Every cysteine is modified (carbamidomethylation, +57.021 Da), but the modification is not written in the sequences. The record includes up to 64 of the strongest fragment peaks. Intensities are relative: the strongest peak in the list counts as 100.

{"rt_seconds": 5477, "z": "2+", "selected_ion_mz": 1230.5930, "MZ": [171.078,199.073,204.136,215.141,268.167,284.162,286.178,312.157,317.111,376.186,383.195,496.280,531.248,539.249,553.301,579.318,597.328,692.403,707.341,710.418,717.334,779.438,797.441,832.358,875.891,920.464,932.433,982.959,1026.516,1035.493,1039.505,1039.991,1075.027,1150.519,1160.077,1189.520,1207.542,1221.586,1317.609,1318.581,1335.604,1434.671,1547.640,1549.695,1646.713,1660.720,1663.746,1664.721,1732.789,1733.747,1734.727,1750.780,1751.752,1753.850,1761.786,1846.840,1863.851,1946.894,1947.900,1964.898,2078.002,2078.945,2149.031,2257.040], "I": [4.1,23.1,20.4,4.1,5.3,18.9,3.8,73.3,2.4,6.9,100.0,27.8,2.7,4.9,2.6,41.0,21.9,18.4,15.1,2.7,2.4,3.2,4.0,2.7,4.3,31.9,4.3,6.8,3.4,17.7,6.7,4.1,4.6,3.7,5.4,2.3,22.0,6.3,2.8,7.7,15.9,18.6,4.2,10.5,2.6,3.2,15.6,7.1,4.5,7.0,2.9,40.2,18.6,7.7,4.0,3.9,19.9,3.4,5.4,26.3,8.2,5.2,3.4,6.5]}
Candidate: (+26.02)-DGLALTLSNDVQGDDGRPAYGDGK
Probability correct: 0.90
Also possible: n/a
PTMs: an acetaldehyde adduct on the N-terminus
Monoisotopic mass: 2459.1565 Da
Error: +6.1 ppm
Share of listed intensity explained: 92%
Order taken from the database: G16-R17, P18-A19, G21-D22, G23-K24
Peak labels: 204.136 y2+, 376.186 y4+, 539.249 y5+, 707.341 y7+, 920.464 y9+, 1035.493 y10+, 1150.519 y11+, 1207.542 y12+, 1335.604 y13+, 1434.671 y14+, 1549.695 y15+, 1663.746 y16+, 1750.780 y17+, 875.891 y17++, 1863.851 y18+, 932.433 y18++, 1964.898 y19+, 982.959 y19++, 2078.002 y20+, 1039.505 y20++, 2149.031 y21+, 1075.027 y21++, 1160.077 y23++, 199.073 b2+, 312.157 b3+, 383.195 b4+, 496.280 b5+, 597.328 b6+, 710.418 b7+, 797.441 b8+, 1026.516 b10+, 1753.850 b17+, 2257.040 b22+, 1189.520 y12-H2O+, 1318.581 y13-NH3+, 1646.713 y16-NH3+, 1733.747 y17-NH3+, 1846.840 y18-NH3+, 1946.894 y19-H2O+, 1947.900 y19-NH3+, 579.318 b6-H2O+, 692.403 b7-H2O+, 779.438 b8-H2O+, 171.078 a2+, 284.162 a3+, 1221.586 precursor-H2O++, 215.141 LT internal, 268.167 ALT-H2O internal, 286.178 ALT internal, 317.111 SND internal

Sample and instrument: Source species: Bombyx mori. Recorded for this sample: material: whole animal; time: egg, freshly laid (white); stage: egg. Enzymatic digestion was performed using trypsin. Recorded with HCD fragmentation (instrument: Orbitrap Exploris 480).